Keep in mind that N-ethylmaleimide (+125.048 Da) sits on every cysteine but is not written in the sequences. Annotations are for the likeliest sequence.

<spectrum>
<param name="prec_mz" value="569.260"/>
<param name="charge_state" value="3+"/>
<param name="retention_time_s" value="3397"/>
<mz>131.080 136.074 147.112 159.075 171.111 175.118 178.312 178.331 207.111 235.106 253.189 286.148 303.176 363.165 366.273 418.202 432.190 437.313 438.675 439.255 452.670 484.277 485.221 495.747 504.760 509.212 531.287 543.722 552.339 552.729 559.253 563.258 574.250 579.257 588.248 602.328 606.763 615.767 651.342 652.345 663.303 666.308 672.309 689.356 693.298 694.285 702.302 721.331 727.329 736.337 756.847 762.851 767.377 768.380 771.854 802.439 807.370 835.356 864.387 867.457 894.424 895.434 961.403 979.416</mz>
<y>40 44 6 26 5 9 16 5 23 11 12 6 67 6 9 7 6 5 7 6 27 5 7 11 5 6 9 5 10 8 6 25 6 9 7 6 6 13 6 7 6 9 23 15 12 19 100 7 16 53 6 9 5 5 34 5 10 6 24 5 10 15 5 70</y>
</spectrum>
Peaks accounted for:
175.118 → y1 +R
303.176 → y2 +Q
418.202 → y3 +D
531.287 → y4 +L
602.328 → y5 +A
689.356 → y6 +S
802.439 → y7 +L
485.221 → y8(2+) +E[Cation:Ca]
615.767 → y11(2+) +SSS
672.309 → y12(2+) +L
736.337 → y13(2+) +Q
771.854 → y14(2+) +A
235.106 → b2 +YA
363.165 → b3 +Q
286.148 → y2-NH3
606.763 → y11-H2O(2+)
663.303 → y12-H2O(2+)
727.329 → y13-H2O(2+)
762.851 → y14-H2O(2+)
207.111 → a2
563.258 → precursor-H2O(3+)
131.080 → int SA-CO
159.075 → int SA
136.074 → imm(Y)
Call: YAQLSSSELSALDQR and a calcium ion in place of two protons (+37.947 Da), position not fixed by the fragments
How sure: 90%
Runners-up: none found

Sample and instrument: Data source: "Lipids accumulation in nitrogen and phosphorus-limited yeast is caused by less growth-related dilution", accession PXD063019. The study's record names Yarrowia lipolytica and Rhodotorula toruloides. Recorded for this sample: strain: IFO0880; material: cells; method: label-free data-dependent acquisition, Orbitrap Fusion Lumos. Digested with trypsin. The peptide ions were fragmented by HCD.